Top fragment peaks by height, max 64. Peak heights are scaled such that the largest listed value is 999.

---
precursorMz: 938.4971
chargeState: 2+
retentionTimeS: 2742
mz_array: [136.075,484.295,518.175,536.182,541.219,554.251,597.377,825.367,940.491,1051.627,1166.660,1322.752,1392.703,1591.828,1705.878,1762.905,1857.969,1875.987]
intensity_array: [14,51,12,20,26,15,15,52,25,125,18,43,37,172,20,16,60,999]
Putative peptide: LGNPGDGVDPATGKLPGGRV-(-0.98), strong, 90%
Theoretical neutral mass: 1874.9963 Da
Backbone bonds with an ion: 8 of 19
From protein: Uncharacterized protein (CELE_F15E6.10, Q4R130)
Residues: 46-65
Neutral mass: 1874.980 Da
Interpreted peaks:
precursor: 1875.987
y17: 1591.828
y11: 1051.627
b9: 825.367
y5: 484.295
y14: 1322.752
b15: 1392.703
int. PGDGVD: 541.219
y18: 1705.878
y12: 1166.660
y19: 1762.905
b6: 554.251
y6: 597.377

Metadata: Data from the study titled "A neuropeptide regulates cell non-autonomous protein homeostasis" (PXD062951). The sample material stems from Caenorhabditis elegans. The sample: material: whole worms (adult hermaphrodites); time: day 2 of adulthood; medium: liquid culture with E. coli OP50; extract: methanol/water/acetic acid peptide extract, delipidated, size-excluded, C18 desalted. These are peptides measured without any protease digest. Spectra from Q Exactive.